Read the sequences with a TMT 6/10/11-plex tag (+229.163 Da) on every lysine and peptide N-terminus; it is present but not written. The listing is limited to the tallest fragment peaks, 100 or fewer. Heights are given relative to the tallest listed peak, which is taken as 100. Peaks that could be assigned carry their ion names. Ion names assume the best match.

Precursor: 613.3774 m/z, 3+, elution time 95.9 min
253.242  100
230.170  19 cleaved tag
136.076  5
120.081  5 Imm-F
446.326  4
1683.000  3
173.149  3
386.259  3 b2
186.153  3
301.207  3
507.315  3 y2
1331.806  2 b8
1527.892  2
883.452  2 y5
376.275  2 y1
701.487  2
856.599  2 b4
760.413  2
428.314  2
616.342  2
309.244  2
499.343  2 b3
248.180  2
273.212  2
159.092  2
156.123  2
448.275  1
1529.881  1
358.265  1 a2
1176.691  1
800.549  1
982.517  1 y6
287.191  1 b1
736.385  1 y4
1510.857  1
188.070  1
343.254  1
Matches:
1) GVIKVFNDMK [0.90]
Modifications: only the fixed ones | Chemical formula: C76[13C]12H147N16[15N]3O20S | Mass error: -0.0 ppm | Bond coverage: 8 of 9 | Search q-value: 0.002 | Species: Homo sapiens | Neutral mass: 1837.110 Da | Cleavage: one end was not made by the enzyme | Residues whose order the peaks leave open: N7-D8

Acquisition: Sample species: Homo sapiens. Sample conditions: material: colon tissue (tumor and matched normal adjacent tissue); clinical group: colorectal cancer patient; extract: MHC class I immunoprecipitation (W6/32); tmt channels: normal adjacent tissue (126) and tumor (127N). Digestion: trypsin. Measurements were performed with Orbitrap Exploris 480 as the instrument.